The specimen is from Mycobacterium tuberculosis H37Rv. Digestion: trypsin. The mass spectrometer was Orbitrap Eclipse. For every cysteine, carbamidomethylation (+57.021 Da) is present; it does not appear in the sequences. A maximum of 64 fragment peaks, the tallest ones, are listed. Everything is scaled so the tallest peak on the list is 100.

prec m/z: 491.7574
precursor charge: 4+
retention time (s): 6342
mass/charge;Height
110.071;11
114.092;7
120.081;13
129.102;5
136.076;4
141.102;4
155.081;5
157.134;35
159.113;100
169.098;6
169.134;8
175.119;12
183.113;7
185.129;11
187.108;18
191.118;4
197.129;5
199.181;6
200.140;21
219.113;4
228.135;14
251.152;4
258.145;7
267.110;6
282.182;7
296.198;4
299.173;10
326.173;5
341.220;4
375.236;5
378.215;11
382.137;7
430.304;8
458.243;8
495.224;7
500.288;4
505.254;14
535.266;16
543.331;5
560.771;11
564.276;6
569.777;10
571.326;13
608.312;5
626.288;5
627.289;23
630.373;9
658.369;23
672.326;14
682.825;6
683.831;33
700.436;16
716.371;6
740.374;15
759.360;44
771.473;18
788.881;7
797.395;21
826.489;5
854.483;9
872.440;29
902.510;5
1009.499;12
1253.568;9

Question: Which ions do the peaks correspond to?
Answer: y1 +R = 175.119 | y3 +VT = 375.236 | y4 +C = 535.266 | y5 +H = 672.326 | y6 +S = 759.360 | y7 +L = 872.440 | y8 +H = 1009.499 | y8²⁺ = 505.254 | y9²⁺ +E = 569.777 | y10 +D = 1253.568 | y10²⁺ = 627.289 | y11²⁺ +L = 683.831 | y12²⁺ +L = 740.374 | y13²⁺ +N = 797.395 | b2 +SV = 187.108 | b3 +A = 258.145 | y9-H2O²⁺ = 560.771 | y13-NH3²⁺ = 788.881 | b2-H2O = 169.098 | a2 = 159.113 | internal AL-CO = 157.134 | internal AL = 185.129 | internal LN-CO = 200.140 | internal LN = 228.135 | internal HL = 251.152 | internal EH = 267.110 | internal ALN = 299.173 | internal LNL = 341.220 | internal DEH = 382.137 | internal LDEH = 495.224 | H immonium = 110.071

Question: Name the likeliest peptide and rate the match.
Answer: SVALNLLDEHLSHCVTR (prob. 99%)

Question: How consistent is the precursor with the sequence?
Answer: The calculated m/z is 491.7559, so the error is +3.0 ppm.